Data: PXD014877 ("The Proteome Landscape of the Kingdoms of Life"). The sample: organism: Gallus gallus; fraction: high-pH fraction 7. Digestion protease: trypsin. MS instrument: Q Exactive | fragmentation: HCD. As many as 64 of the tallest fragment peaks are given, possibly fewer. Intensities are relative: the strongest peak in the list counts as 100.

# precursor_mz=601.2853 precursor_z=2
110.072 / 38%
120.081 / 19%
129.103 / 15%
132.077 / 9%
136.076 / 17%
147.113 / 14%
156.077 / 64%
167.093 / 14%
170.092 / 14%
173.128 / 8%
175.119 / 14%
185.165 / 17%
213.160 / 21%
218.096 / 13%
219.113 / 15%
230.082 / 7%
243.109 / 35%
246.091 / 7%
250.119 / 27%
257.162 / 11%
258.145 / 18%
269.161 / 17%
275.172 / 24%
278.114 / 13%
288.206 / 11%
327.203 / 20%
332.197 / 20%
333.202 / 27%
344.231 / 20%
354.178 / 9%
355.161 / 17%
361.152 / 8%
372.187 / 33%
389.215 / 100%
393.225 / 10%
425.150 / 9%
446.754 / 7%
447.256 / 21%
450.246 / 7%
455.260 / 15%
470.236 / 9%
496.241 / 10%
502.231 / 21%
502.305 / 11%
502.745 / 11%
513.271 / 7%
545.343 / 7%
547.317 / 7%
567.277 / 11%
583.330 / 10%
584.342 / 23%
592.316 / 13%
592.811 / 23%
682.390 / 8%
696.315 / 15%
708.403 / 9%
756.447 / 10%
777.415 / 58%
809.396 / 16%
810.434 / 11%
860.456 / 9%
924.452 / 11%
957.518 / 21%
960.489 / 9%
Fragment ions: 120.081 -> imm F, 129.103 -> y1-H2O, 136.076 -> imm Y, 147.113 -> y1, 250.119 -> a2, 278.114 -> b2, 332.197 -> internal LAF, 361.152 -> b3-CH4SO, 389.215 -> y7++, 425.150 -> b3, 496.241 -> y4, 567.277 -> y5, 777.415 -> y7, 860.456 -> y8-CH4SO, 924.452 -> y8
Top hit: NYM[Oxidation]PLAFSDK (0.90)
PTMs: oxidation on M3
Chemical formula: C54H80N12O17S
Precursor mass error: +6.3 ppm
Bonds covered: 5 of 9
Neutral mass: 1200.556 Da
Order not shown by the fragments: N1-Y2, P4-L5, F7-D9